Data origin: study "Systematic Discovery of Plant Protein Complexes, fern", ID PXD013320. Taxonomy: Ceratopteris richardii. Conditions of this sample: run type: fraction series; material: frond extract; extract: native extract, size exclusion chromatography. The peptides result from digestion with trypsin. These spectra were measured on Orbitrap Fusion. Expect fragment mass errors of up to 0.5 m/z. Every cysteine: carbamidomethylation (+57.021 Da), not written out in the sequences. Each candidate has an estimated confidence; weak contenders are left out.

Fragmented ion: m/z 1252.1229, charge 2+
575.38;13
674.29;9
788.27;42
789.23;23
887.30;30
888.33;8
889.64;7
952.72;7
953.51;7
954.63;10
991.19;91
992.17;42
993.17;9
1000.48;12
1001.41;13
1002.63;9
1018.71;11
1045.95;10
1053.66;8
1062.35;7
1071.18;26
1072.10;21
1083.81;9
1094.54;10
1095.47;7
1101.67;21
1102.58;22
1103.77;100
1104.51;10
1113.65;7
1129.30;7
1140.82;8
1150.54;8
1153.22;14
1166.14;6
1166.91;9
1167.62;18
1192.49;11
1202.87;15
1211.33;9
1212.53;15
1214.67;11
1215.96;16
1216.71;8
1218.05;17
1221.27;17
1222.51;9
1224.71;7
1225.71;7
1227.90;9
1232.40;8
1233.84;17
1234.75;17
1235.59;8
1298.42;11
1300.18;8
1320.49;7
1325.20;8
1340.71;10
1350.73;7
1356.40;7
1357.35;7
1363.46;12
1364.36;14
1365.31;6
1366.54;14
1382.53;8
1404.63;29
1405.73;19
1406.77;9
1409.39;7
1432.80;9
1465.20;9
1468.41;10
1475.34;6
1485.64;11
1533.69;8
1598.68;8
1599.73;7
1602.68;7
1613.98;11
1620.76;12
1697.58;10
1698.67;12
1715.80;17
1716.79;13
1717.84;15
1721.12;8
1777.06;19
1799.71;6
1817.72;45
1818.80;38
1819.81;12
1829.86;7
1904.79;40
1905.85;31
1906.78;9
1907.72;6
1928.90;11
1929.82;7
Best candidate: AVLESVSPTSQGDMTLVNVDLGDR
Probability: 99%
Modifications: none; Monoisotopic mass: 2502.2272 Da; Error: +1.6 ppm; Matched intensity: 30%; Cleavages seen: 10 of 23; Neutral mass: 2502.231 Da; Specificity: one end was not made by the enzyme; Order not fixed by the main ion series: A1-E4, S5-V6, P8-Q11, G12-D13, M14-T15, D20-R24
Assignments: 674.29 [y6], 788.27 [y7 +N], 887.30 [y8 +V], 1000.48 [y9 +L], 1232.40 [y11 +MT], 1404.63 [y13 +GD], 1817.72 [y17], 1904.79 [y18 +S], 1045.95 [y20++ +SV], 1715.80 [b17], 1829.86 [b18 +N], 1928.90 [b19 +V], 1602.68 [y15-NH3], 1799.71 [y17-H2O], 1485.64 [b15-H2O], 1598.68 [b16-H2O], 1698.67 [b17-NH3], 789.23 [y7 iso1], 888.33 [y8 iso1], 1405.73 [y13 iso1], 1716.79 [b17 iso1], 1818.80 [y17 iso1], 1905.85 [y18 iso1], 1929.82 [b19 iso1]